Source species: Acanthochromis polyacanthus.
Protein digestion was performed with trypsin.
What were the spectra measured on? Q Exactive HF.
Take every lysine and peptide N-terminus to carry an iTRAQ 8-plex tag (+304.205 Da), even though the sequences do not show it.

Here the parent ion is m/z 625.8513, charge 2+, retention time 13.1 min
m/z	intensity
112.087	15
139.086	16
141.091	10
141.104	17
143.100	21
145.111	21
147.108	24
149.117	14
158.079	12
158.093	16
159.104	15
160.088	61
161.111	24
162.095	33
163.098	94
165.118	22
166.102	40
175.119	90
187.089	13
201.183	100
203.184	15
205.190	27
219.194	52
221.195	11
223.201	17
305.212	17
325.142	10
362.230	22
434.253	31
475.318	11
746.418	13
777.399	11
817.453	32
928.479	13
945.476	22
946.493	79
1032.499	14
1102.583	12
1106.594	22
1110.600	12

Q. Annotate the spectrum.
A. 112.087 is immonium R-NH3; 158.093 is y1-NH3; 175.119 is y1; 305.212 is whole tag; 434.253 is b1; 746.418 is y7; 777.399 is b5; 817.453 is y8; 946.493 is b7-NH3

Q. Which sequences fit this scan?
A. {"EAGNTVSLR": "secure, 99%"}

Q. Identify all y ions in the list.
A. y1, y7 and y8.

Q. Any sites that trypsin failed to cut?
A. Missed cleavages: none.

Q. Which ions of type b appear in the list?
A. b1 and b5.

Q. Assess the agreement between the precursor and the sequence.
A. Theory gives m/z 625.8539; the error is then -4.2 ppm.